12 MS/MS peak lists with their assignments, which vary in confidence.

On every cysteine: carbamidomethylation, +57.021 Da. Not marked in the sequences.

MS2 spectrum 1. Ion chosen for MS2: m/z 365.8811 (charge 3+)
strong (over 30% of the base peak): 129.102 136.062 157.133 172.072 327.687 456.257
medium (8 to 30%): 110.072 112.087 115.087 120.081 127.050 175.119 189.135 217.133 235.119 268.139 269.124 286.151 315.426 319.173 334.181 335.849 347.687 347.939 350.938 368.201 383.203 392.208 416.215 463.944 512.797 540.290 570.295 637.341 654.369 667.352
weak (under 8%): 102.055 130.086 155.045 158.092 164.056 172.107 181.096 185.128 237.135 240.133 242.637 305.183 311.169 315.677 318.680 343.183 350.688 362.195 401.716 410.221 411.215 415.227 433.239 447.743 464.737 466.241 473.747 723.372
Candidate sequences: unidentified
Measured neutral mass: 1094.621 Da

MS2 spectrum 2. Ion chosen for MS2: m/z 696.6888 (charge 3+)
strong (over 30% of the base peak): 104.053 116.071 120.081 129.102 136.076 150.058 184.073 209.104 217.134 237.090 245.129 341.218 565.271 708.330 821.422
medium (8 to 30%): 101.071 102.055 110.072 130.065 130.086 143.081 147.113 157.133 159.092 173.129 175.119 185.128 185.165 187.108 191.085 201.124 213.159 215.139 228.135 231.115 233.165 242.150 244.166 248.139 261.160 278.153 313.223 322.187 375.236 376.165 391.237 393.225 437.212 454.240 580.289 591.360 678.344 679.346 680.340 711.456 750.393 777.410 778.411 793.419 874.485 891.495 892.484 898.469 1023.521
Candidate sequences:
1. AHIDQE[Methyl]LPFMATESILMK (90%)
Precursor mass error: +0.7 ppm
From protein: Adenylosuccinate lyase (ad-4, Q7SBI4)
Residues: 367-384
Measured neutral mass: 2087.045 Da
Order not fixed by the main ion series: A1-H2, P8-F9, A11-E13, S14-I15
Annotated peaks: 101.07: immonium Q, 102.06: immonium E, 104.05: immonium M, 110.07: immonium H, 120.08: immonium F, 129.10: y1-H2O, 130.09: y1-NH3, 147.11: y1, 209.10: b2, 278.15: y2, 322.19: b3, 391.24: y3, 437.21: b4, 565.27: b5, 591.36: y5, 680.34: a6, 708.33: b6, 793.42: a7, 821.42: b7, 892.48: y8, 1023.52: y9

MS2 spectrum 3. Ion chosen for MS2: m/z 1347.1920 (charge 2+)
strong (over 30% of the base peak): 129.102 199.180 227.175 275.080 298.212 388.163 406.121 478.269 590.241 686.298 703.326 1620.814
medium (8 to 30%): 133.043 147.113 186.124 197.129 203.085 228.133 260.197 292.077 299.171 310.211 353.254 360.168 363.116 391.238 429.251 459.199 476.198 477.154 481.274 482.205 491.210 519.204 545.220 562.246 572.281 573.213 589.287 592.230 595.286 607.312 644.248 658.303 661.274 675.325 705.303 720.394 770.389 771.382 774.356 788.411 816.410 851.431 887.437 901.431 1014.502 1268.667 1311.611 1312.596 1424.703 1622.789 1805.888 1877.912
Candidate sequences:
1. IIAMCNIAGKPVICATQMLESMIK selected as M+1 (99%)
From protein: Pyruvate kinase (ace-8, Q7RVA8)
Residues: 296-319
Measured neutral mass: 2692.369 Da (M+1 peak)
Order not fixed by the main ion series: G9-K10, P11-V12, C14-Q17
Annotated peaks: 129.10: y1-H2O, 133.04: immonium C(cam), 147.11: y1, 186.12: int GK, 197.13: int PV, 199.18: a2, 203.09: int AM, 227.18: b2, 228.13: int NI, 260.20: y2, 275.08: int CN, 292.08: int MC, 298.21: b3, 299.17: int NIA, 310.21: int PVI, 363.12: int AMC, 388.16: int CNI, 391.24: y3, 406.12: int MCN, 429.25: b4, 459.20: int CNIA, 476.20: int IAMC, 478.27: y4, 519.20: int MCNI, 589.29: b5, 607.31: y5, 686.30: b6-NH3, 703.33: b6, 720.39: y6, 788.41: a7, 816.41: b7, 851.43: y7, 887.44: b8, 1311.61: y11, 1424.70: y12, 1620.81: y14

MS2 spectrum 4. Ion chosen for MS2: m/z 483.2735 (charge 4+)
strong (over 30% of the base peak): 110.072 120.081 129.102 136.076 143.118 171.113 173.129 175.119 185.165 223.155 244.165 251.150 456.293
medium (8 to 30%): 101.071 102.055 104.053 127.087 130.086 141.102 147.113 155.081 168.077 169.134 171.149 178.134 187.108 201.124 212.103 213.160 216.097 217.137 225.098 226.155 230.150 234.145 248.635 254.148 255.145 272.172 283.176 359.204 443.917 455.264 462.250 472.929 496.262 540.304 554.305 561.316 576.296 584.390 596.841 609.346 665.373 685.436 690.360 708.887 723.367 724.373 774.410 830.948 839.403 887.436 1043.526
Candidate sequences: no reliable match
Measured neutral mass: 1929.065 Da

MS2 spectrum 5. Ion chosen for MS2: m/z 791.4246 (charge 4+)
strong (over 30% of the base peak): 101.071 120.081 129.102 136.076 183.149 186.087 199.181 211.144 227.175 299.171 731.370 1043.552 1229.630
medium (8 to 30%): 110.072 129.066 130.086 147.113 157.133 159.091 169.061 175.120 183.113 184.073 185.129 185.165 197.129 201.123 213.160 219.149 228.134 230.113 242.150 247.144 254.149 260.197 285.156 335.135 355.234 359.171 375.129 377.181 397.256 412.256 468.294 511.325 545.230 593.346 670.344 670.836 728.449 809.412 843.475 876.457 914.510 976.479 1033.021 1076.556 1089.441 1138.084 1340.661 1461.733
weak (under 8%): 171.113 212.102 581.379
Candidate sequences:
1. GQILVFTQPLIGNYGVPSNERDEFNLLK selected as M+1 (90%)
From protein: Carbamoyl phosphate synthase arginine-specific small chain (arg-2, P22572)
Residues: 100-127
Measured neutral mass: 3161.669 Da (M+1 peak)
Order not fixed by the main ion series: G1-Q2, F6-Q8, P9-L10, G12-Y14, G15-V16, P17-L26
Annotated peaks: 101.07: immonium Q, 120.08: immonium F, 129.10: y1-H2O, 130.09: y1-NH3, 136.08: immonium Y, 147.11: y1, 169.06: b2-NH3, 186.09: b2, 254.15: int GVP, 260.20: y2, 285.16: int IGN, 299.17: b3, 335.14: int GNY, 355.23: int QIL, 359.17: int FTQ-H2O, 377.18: int FTQ, 412.26: b4, 511.33: b5, 731.37: y12(2+), 809.41: y14(2+), 976.48: y17(2+), 1033.02: y18(2+), 1138.08: y20(2+), 1461.73: y12

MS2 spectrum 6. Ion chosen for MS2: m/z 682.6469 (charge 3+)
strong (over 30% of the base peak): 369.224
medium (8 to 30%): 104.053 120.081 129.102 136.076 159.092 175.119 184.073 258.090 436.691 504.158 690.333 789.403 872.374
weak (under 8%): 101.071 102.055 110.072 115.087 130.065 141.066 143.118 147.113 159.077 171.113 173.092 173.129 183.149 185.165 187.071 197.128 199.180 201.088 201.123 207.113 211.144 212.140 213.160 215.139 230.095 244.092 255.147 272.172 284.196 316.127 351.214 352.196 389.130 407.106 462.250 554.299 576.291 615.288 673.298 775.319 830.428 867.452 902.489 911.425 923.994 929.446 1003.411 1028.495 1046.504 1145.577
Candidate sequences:
1. GEGSWEILGIMPCMDPPR selected as M+1 (99%)
From protein: Plasma membrane ATPase (pma-1, P07038)
Residues: 520-537
Measured neutral mass: 2044.919 Da (M+1 peak)
Order not fixed by the main ion series: G1-E2, S4-G9, M14-D15
Annotated peaks: 102.06: immonium E, 104.05: immonium M, 143.12: int LG-CO, 159.08: a2, 159.09: immonium W, 171.11: int LG, 175.12: y1, 187.07: b2, 230.10: int PC-CO, 244.09: b3, 255.15: y2-NH3, 258.09: int PC, 272.17: y2, 284.20: int ILG, 316.13: int WE, 351.21: y3-H2O, 352.20: y3-NH3, 369.22: y3, 389.13: int MPC, 407.11: int CMD, 436.69: y7(2+), 504.16: int PCMD, 615.29: y5, 775.32: y6, 872.37: y7, 911.43: b9-H2O, 929.45: b9, 1003.41: y8

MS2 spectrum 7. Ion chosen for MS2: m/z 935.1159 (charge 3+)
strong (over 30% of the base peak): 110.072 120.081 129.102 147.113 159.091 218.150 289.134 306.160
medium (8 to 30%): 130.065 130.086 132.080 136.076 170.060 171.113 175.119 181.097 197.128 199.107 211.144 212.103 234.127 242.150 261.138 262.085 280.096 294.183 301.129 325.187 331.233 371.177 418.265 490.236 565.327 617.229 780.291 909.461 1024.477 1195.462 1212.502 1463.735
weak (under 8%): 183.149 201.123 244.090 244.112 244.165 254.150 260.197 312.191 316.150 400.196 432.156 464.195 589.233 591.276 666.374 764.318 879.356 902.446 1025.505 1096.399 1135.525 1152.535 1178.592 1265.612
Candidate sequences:
1. WFDSNYHYVKPTLQDN[Deamidated]QTFSLAK (60%)
2. WFDSNYHYVKPTLQDNQ[Deamidated]TFSLAK (40%)
Too few site-determining ions to place the modification firmly.
From protein: 5-methyltetrahydropteroyltriglutamate--homocysteine S-methyltransferase (met-8, Q1K5P6)
Residues: 116-138
Measured neutral mass: 2802.326 Da
Annotated peaks, taking the likeliest candidate: 110.07: immonium H, 120.08: immonium F, 129.10: y1-H2O, 130.09: y1-NH3, 136.08: immonium Y, 147.11: y1, 159.09: immonium W, 171.11: int PT-CO, 181.10: int PT-H2O, 199.11: int PT, 201.12: y2-NH3, 218.15: y2, 242.15: int LQ, 244.09: int QD, 301.13: int YH, 306.16: a2, 312.19: int PTL, 316.15: b2-H2O, 325.19: y6-NH3(2+), 331.23: y3, 400.20: int HYV, 418.27: y4, 565.33: y5, 666.37: y6, 909.46: y8, 1024.48: y9, 1096.40: b8-NH3, 1135.53: y10-NH3, 1152.54: y10, 1195.46: b9-NH3, 1212.50: b9, 1265.61: y11, 1463.74: y13

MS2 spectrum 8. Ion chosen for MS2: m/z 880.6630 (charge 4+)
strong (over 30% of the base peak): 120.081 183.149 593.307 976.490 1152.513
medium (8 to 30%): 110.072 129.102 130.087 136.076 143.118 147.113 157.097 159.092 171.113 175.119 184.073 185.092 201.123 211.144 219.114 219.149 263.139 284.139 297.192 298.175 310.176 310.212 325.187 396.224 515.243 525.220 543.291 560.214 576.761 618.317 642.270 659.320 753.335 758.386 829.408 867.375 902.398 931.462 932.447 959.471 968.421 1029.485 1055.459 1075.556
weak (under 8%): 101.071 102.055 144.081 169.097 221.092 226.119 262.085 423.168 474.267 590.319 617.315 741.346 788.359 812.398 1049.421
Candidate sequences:
1. VGYNPAGVAFVPISGFNGDNM[Oxidation]LEPSTNCPWYK selected as M+2 (50%)
2. VGYNPAGVAFVPISGFN[Deamidated]GDNM[Oxidation]LEPSTNCPWYK selected as M+1 (35%)
The extra dalton could be deamidation or an isotope peak.
From protein: Elongation factor 1-alpha (tef-1, Q01372)
Residues: 180-211
Measured neutral mass: 3518.623 Da (M+2 peak)
Annotated peaks, taking the likeliest candidate: 102.06: immonium E, 120.08: immonium F, 129.10: a2, 130.09: y1-NH3, 136.08: immonium Y, 143.12: int VA-CO, 147.11: y1, 157.10: b2, 159.09: immonium W, 169.10: int PA, 171.11: int VA, 183.15: int PI-CO, 185.09: int PS, 201.12: int IS, 211.14: int PI, 219.11: int AF, 221.09: int GY, 226.12: int PAG, 262.09: int NM[Oxidation], 284.14: int PW, 298.18: int PIS, 310.18: y2, 310.21: int VPI, 325.19: int PAGV, 396.22: int PAGVA, 543.29: int PAGVAF, 560.21: int PSTNC, 576.76: y9(2+), 593.31: y4, 659.32: b7, 741.35: b8-NH3, 753.34: y5, 758.39: b8, 812.40: b9-NH3, 829.41: b9, 867.38: y6, 959.47: b10-NH3, 968.42: y7, 976.49: b10, 1055.46: y8, 1075.56: b11, 1152.51: y9

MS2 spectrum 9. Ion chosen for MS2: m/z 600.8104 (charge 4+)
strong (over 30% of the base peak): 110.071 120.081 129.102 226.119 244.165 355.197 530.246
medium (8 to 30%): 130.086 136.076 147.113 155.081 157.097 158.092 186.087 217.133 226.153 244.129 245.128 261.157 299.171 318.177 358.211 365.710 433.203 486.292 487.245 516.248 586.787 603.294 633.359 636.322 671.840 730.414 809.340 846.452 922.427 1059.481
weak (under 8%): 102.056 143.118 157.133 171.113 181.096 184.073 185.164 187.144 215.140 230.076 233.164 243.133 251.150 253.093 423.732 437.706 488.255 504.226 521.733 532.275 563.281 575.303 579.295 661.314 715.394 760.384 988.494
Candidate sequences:
1. NAIE[Methyl]HDDIHIVAVNDPFIEPK (55%)
2. NAIEHD[Methyl]DIHIVAVNDPFIEPK (15%)
3. NAIEHDD[Methyl]IHIVAVNDPFIEPK (15%)
Too few site-determining ions to place the modification firmly.
From protein: Glyceraldehyde-3-phosphate dehydrogenase (gpd-1, P54118)
Residues: 20-40
Measured neutral mass: 2399.212 Da
Annotated peaks, taking the likeliest candidate: 102.06: immonium E, 110.07: immonium H, 120.08: immonium F, 129.10: y1-H2O, 130.09: y1-NH3, 143.12: int VA-CO, 147.11: y1, 158.09: a2, 171.11: int VA, 186.09: b2, 215.14: int IE-CO, 217.13: int PF-CO, 226.15: y2-H2O, 230.08: int ND, 233.16: int FI-CO, 243.13: int IE, 244.17: y2, 245.13: int PF, 251.15: int IH, 253.09: int HD, 261.16: int FI, 299.17: b3, 355.20: y3-H2O, 358.21: int PFI, 365.71: y6(2+), 486.29: y4, 521.73: b9-NH3(2+), 530.25: b9(2+), 586.79: b10(2+), 633.36: y5, 636.32: b11(2+), 671.84: b12(2+), 730.41: y6, 809.34: b7, 922.43: b8, 1059.48: b9

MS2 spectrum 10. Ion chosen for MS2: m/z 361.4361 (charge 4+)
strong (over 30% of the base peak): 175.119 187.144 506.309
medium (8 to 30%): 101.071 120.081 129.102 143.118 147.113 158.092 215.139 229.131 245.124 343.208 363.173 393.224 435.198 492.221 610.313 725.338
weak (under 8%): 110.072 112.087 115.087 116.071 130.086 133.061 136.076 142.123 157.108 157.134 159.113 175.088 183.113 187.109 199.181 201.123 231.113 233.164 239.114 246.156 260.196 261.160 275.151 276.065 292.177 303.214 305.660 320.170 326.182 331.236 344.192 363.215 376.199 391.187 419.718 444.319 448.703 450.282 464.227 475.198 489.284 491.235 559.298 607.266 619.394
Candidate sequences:
1. RYN[Deamidated]GIIDCFKR (99%)
Precursor mass error: +1.2 ppm
From protein: ADP,ATP carrier protein (aac, P02723)
Residues: 56-66
Measured neutral mass: 1441.715 Da
Order not fixed by the main ion series: R1-Y2
Annotated peaks: 112.09: immonium R-NH3, 120.08: immonium F, 136.08: immonium Y, 157.11: y1-H2O, 158.09: y1-NH3, 175.12: y1, 292.18: a2, 303.21: y2, 305.66: y4(2+), 320.17: b2, 363.17: y5(2+), 419.72: y6(2+), 435.20: b3, 450.28: y3, 464.23: a4, 475.20: b4-NH3, 492.22: b4, 610.31: y4, 725.34: y5

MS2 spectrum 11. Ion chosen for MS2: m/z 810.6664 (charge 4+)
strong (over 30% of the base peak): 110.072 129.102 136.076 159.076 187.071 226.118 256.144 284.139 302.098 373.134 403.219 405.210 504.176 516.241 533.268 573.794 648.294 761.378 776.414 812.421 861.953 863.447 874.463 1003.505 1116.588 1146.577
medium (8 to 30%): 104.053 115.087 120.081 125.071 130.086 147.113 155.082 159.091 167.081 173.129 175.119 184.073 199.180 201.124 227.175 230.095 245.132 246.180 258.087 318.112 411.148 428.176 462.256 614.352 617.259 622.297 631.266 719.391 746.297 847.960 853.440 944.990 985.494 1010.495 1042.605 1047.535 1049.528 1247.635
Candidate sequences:
1. SLGDKISSTIVAQHADVPCIPWSGTGVSEVK selected as M+1 (90%)
From protein: Acetyl-CoA carboxylase (NCU08535, Q7SBL5)
Residues: 175-205
Measured neutral mass: 3238.636 Da (M+1 peak)
Order not fixed by the main ion series: S1-L2, G3-I6, S7-D16, P18-I20, T25-V27, S28-E29
Annotated peaks: 110.07: immonium H, 129.10: y1-H2O, 130.09: y1-NH3, 147.11: y1, 159.09: immonium W, 173.13: a2, 201.12: b2, 246.18: y2, 462.26: y4, 573.79: y11(2+), 614.35: b6, 719.39: y7, 776.41: y8, 812.42: b16(2+), 853.44: b17-NH3(2+), 861.95: b17(2+), 863.45: y9, 1049.53: y10, 1146.58: y11

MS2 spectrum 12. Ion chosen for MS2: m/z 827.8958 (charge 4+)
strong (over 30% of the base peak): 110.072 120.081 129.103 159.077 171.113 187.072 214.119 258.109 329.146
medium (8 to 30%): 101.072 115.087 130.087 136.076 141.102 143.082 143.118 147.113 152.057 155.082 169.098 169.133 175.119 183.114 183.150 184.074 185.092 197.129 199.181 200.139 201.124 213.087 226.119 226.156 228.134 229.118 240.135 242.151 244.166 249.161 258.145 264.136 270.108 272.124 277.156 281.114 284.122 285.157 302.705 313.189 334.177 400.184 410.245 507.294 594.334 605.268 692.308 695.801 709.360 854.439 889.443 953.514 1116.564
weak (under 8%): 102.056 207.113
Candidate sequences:
1. DAAAAVAAAGFLNEHNVHQNSALNLDSPPS[Phospho]PK selected as M+2 (80%)
Measured neutral mass: 3307.554 Da (M+2 peak)
Annotated peaks: 101.07: immonium Q, 102.06: immonium E, 110.07: immonium H, 115.09: int AA-CO, 120.08: immonium F, 129.10: y1-H2O, 130.09: y1-NH3, 143.08: int AA, 143.12: int AV-CO, 147.11: y1, 159.08: a2, 171.11: int AV, 185.09: int SP, 187.07: b2, 200.14: int LN-CO, 201.12: int LD-CO, 214.12: int NV, 226.16: y2-H2O, 228.13: int LN, 229.12: int LD, 242.15: int AAV, 244.17: y2, 258.11: b3, 285.16: int AAAA, 313.19: y3-H3PO4, 329.15: b4, 400.18: b5, 410.25: y4-H3PO4, 507.29: y5-H3PO4, 605.27: y5, 692.31: y6, 709.36: y7-H3PO4

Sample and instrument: Sample organism: Neurospora crassa. Proteolytic enzyme: trypsin. For these measurements the instrument was Q Exactive.